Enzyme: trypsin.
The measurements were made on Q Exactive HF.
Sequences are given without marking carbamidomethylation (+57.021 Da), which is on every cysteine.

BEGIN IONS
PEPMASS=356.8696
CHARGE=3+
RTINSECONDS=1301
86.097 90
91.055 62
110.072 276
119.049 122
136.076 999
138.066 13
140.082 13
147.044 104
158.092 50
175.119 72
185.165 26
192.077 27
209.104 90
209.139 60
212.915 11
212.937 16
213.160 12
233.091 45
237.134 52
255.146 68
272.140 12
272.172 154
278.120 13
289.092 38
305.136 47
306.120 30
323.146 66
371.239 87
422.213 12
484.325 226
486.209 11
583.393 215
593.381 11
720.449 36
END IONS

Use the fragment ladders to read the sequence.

For the precursor at m/z 356.8696 in charge state 3+, the neutral mass is 1067.587 Da.

Stepping through the y ions from the C-terminus, beginning from water plus a proton (19.018):
y1 175.119: +156.101 = R
y2 272.172: +97.053 = P
y3 371.239: +99.067 = V
y4 484.325: +113.086 = L/I
y5 583.393: +99.068 = V
y6 720.449: +137.056 = H
Gap between the last y ion and the whole peptide (MH+): 348.15 = residues not identified by this step

Partial sequence: [348.15]HVLVPR. L stands for leucine or isoleucine, which have the same mass.

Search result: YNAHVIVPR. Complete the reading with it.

348.15: YNA, 348.143 by calculation
Its calculated mass is 1067.588 Da, and the precursor gives 1067.587.

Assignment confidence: secure
Ion assignments: 136.076 is immonium Y, 110.072 is immonium H, 484.325 is y4, 583.393 is y5, 272.172 is y2, 86.097 is immonium L/I, 209.104 is internal AH, 371.239 is y3, 175.119 is y1, 255.146 is y2-NH3, 323.146 is internal NAH, 209.139 is internal HV-CO, 237.134 is internal HV, 158.092 is y1-NH3, 720.449 is y6, 185.165 is internal VI-CO, 213.160 is internal VI, 422.213 is internal NAHV, 486.209 is b4